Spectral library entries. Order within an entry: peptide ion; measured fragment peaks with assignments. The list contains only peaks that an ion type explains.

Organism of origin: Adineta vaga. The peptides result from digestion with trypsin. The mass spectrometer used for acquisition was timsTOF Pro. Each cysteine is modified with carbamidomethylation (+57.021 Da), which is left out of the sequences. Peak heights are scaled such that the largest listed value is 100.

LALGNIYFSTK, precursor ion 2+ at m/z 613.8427
(335.190 11) <y(3)>
(355.239 11) <b(4)>
(356.194 10) <internal-ALGN>
(482.264 33) <y(4)>
(513.275 10) <y(9)-NH3++>
(645.326 66) <y(5)>
(758.395 17) <y(6)>
(874.465 16) <b(8)-H2O>
(912.457 13) <y(8)-NH3>
(929.467 95) <y(8)>
(1042.560 100) <y(9)>
(1113.591 35) <y(10)>
Confidence: 0.99

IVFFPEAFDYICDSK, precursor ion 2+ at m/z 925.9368
(360.229 31) <b(3)>
(394.214 2) <internal-VFF>
(479.302 15) <a(4)>
(507.296 13) <b(4)>
(509.204 9) <y(4)>
(560.235 3) <internal-PEAFD>
(604.344 3) <b(5)>
(622.287 6) <y(5)>
(723.294 3) <internal-PEAFDY>
(785.352 4) <y(6)>
(804.432 4) <b(7)>
(900.383 6) <y(7)>
(951.492 2) <b(8)>
(1047.449 10) <y(8)>
(1118.484 5) <y(9)>
(1247.529 3) <y(10)>
(1344.578 100) <y(11)>
(1491.648 35) <y(12)>
(1638.709 5) <y(13)>
Confidence: 0.99

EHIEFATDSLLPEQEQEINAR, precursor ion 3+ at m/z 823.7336
(360.199 2) <y(3)>
(506.723 2) <b(9)-H2O++>
(507.224 3) <b(9)-H2O++ isotope>
(515.726 4) <b(9)++>
(602.328 3) <y(5)>
(612.267 2) <internal-PEQEQ>
(628.811 3) <b(11)++>
(656.304 2) <b(5)>
(663.835 11) <y(11)++>
(709.326 3) <b(6)-H2O>
(727.337 3) <b(6)>
(730.388 4) <y(6)>
(859.426 7) <y(7)>
(987.488 4) <y(8)>
(1012.438 8) <b(9)-H2O>
(1030.448 7) <b(9)>
(1115.539 3) <a(10)>
(1125.518 9) <b(10)-H2O>
(1143.529 17) <b(10)>
(1196.554 3) <y(10)-NH3>
(1213.583 100) <y(10)>
(1256.616 10) <b(11)>
(1326.653 2) <y(11)>
(1996.911 3) <b(17)>
(2224.026 3) <b(19)>
Confidence: 0.99

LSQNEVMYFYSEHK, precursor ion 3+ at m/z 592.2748
(284.175 16) <y(2)>
(343.164 17) <internal-NEV>
(372.155 9) <internal-QNE>
(413.214 8) <y(3)>
(443.226 10) <b(4)>
(471.221 14) <internal-QNEV>
(474.200 8) <internal-YFY>
(500.247 49) <y(4)>
(555.242 14) <b(5)-NH3>
(572.270 27) <b(5)>
(643.345 9) <a(6)>
(645.303 14) <y(5)-H2O>
(653.328 8) <b(6)-H2O>
(654.307 9) <b(6)-NH3>
(663.312 99) <y(5)>
(671.338 32) <b(6)>
(779.349 20) <y(12)-NH3++>
(784.368 9) <b(7)-H2O>
(792.368 26) <y(6)-H2O>
(802.379 22) <b(7)>
(810.380 100) <y(6)>
(831.367 9) <y(13)++>
(973.442 84) <y(7)>
(1104.482 8) <y(8)>
(1203.544 34) <y(9)>
(1446.648 10) <y(11)>
(1774.815 11) <precursor>
Confidence: 0.99